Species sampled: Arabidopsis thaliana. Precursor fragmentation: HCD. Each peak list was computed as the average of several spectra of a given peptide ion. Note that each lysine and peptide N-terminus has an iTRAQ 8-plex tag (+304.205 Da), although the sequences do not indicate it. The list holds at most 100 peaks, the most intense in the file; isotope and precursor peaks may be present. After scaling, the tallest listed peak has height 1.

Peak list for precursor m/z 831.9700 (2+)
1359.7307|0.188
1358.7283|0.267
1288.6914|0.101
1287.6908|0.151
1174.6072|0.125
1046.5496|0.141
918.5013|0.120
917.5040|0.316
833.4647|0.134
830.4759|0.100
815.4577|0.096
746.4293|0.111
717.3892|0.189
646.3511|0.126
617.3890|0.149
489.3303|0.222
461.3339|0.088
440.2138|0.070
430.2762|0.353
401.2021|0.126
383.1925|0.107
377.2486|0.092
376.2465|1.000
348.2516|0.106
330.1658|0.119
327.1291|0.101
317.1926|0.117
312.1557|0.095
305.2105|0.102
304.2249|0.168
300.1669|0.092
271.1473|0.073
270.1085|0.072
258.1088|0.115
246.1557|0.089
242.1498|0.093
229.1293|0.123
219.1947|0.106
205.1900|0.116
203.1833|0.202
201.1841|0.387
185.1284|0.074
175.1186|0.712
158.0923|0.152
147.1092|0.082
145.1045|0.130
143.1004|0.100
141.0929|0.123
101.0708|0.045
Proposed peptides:
* ALQESLASELAAR [0.99]
Modifications: only the fixed ones
Molecular formula: C64[13C]7H123N20[15N]O24
Explained intensity: 69%
Bond coverage: 10 of 12
Order not shown by the fragments: S5-L6, S8-E9
Marked peaks: y1 at 175.1186 | y2 at 246.1557 | y3 at 317.1926 | y4 at 430.2762 | y6 at 646.3511 | y7 at 717.3892 | y9 at 917.5040 | y10 at 1046.5496 | y11 at 1174.6072 | y12 at 1287.6908 | b1 at 376.2465 | b2 at 489.3303 | b3 at 617.3890 | b4 at 746.4293 | y1-NH3 at 158.0923 | y2-NH3 at 229.1293 | y3-NH3 at 300.1669 | b5-H2O at 815.4577 | a1 at 348.2516 | a2 at 461.3339 | internal LA at 185.1284 | internal LQ at 242.1498 | internal QE at 258.1088 | internal ESL-H2O at 312.1557 | internal ESL at 330.1658 | internal ESLA at 401.2021 | imm(Q) at 101.0708 | cleaved tag at 305.2105 | b1 isotope at 377.2486 | y9 isotope at 918.5013 | y12 isotope at 1288.6914